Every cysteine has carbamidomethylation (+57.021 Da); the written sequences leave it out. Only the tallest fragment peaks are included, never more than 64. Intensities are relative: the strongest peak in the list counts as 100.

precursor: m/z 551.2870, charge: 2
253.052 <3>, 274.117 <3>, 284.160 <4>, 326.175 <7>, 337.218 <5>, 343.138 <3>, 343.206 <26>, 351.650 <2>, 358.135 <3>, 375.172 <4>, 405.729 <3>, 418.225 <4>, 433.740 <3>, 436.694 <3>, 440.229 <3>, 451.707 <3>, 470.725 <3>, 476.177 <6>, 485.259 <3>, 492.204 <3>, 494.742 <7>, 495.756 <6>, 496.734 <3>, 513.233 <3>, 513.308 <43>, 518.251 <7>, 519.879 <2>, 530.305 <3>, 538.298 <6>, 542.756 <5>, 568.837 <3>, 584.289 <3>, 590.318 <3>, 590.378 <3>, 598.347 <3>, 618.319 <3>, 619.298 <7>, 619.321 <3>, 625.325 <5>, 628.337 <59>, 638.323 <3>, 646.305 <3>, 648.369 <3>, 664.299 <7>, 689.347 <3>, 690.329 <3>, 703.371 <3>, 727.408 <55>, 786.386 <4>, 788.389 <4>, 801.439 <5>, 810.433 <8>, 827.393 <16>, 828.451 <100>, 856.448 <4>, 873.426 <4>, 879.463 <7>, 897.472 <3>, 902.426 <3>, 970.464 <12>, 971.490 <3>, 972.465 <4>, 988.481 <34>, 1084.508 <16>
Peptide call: ICTVDGIPAR
Posterior probability: 99%
Runners-up: none in contention
Mods: only the fixed ones; Calculated monoisotopic mass: 1100.5648 Da; Explained intensity: 64%; Bond coverage: 6 of 9; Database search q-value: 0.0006; Source protein: Ras-related protein R-Ras (Rras, P10833); Position in protein: 69-78; Protein's organism: Mus musculus; Measured neutral mass: 1100.559 Da; Order taken from the database: G6-I7, P8-R10
Explained peaks: [(274.117, "b2+"), (326.175, "y3-NH3+"), (343.206, "y3+"), (375.172, "b3+"), (405.729, "y8-H2O++"), (476.177, "CTVD internal"), (494.742, "y9++"), (513.308, "y5+"), (628.337, "y6+"), (727.408, "y7+"), (810.433, "y8-H2O+"), (828.451, "y8+"), (970.464, "y9-H2O+"), (988.481, "y9+")]

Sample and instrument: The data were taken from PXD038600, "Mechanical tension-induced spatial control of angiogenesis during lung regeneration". Sample: Mus musculus. The study asks how altered mechanical forces after unilateral pneumonectomy spatially control blood vessel formation during mouse lung regrowth. Extracellular matrix was isolated from proximal and peripheral lung regions of sham-operated and pneumonectomy-treated mice (three each) and profiled by proteomics. The peptides result from digestion with trypsin. Mass spectrometer used: Q Exactive HF.